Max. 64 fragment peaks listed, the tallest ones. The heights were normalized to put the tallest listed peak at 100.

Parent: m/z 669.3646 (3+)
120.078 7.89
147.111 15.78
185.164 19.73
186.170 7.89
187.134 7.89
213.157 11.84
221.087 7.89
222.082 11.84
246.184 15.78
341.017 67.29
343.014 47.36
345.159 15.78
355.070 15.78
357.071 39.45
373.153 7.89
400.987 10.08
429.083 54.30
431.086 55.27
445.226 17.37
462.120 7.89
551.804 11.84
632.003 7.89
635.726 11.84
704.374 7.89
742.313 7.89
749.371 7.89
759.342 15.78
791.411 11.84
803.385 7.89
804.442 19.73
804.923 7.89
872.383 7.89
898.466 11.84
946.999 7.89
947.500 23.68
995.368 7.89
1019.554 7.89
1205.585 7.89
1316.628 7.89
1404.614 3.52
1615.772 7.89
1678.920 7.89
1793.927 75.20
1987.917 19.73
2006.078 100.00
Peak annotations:
147.111  y_1 +K
704.374  y_6
791.411  y_7 +S
804.442  y_14^2+
1678.920  y_15 +A
1793.927  y_16 +D
946.999  y_17^2+ +V
213.157  b_2 +IV
551.804  b_10^2+
1615.772  b_15-18
185.164  a_2
2006.078  precursor
Best hit: IVDAFKANKDLSDESIIK [90%]
Modifications: none | Monoisotopic mass: 2005.0732 Da | Matched intensity: 35% | Bonds covered: 8 of 17 | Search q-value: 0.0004 | Measured neutral mass: 2005.072 Da | Order not shown by the fragments: F5-D10, D13-I17

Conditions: Sample conditions: organism: Schwanniomyces etchellsii; strain: CECT 11406; material: yeast cells. Proteins were digested with trypsin. The measurements were made on TripleTOF 6600+.